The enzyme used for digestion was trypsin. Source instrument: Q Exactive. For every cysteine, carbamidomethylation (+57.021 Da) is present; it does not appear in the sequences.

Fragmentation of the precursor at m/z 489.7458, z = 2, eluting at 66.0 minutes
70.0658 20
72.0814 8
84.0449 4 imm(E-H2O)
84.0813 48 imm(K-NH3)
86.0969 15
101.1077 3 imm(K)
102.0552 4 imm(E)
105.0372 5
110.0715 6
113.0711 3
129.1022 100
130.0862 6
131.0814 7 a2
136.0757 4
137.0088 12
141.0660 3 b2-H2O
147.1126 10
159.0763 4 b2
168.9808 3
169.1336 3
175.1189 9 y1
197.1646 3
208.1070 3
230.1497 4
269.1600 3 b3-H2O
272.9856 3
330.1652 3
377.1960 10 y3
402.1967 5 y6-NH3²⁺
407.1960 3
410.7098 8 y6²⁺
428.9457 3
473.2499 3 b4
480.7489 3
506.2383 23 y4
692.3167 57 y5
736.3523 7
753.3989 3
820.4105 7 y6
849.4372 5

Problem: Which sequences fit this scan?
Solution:
1. GTKWEMAR [99%]